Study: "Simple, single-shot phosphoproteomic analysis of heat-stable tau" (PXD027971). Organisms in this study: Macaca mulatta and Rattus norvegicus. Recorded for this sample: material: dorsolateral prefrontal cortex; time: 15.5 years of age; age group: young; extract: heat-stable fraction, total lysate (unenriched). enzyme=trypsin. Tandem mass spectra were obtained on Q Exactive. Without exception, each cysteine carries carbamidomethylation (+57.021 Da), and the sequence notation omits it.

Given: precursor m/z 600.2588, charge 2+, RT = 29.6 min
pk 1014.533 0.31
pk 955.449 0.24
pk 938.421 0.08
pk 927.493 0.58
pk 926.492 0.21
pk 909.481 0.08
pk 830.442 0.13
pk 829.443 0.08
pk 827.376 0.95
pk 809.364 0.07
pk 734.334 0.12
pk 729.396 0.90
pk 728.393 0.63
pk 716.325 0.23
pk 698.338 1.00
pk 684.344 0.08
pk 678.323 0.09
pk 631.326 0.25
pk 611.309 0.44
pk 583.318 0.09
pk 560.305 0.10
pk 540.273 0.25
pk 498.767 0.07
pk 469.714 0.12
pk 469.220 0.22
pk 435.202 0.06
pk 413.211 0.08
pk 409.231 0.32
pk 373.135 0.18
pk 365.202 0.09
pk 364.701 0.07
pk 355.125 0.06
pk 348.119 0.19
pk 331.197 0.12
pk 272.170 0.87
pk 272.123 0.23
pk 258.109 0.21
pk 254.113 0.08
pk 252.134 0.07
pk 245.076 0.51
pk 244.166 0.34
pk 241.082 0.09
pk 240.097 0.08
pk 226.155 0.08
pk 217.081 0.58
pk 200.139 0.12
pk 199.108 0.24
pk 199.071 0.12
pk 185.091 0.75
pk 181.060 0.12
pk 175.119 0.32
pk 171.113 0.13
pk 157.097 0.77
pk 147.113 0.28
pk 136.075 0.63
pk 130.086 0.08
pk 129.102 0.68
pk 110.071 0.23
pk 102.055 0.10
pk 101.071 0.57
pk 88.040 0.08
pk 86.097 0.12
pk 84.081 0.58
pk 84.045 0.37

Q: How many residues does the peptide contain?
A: It contains 10 residues.

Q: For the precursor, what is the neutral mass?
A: M = (m/z − 1.00728) × 2 = 1198.503 Da.

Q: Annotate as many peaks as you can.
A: 175.12 y1 +R, 272.17 y2 +P, 409.23 y3 +H, 540.27 y4 +M, 611.31 y5 +A, 698.34 y6 +S, 827.38 y7 +E, 955.45 y8 +Q, 245.08 b2 +DE, 373.14 b3 +Q, 809.36 y7-H2O, 938.42 y8-NH3, 469.22 y8-H2O++, 469.71 y8-NH3++, 355.13 b3-H2O, 88.04 a1, 217.08 a2, 84.05 immonium E-H2O, 101.07 immonium Q, 102.06 immonium E, 110.07 immonium H

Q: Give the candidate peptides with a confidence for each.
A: DEQESAMHPR, probability 99%

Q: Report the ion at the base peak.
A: You are looking at y6 at m/z 698.338, which corresponds to the last 6 residues (SAMHPR), charge 1+.

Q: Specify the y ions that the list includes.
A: y1, y2, y3, y4, y5, y6, y7 and y8.

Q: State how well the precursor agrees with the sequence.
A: -0.5 ppm, based on a calculated m/z of 600.2591.

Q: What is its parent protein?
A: Drebrin-like protein (DBNL, A0A1D5QI72, Macaca mulatta), residues 355 to 364; number of other genes with the same peptide: 1.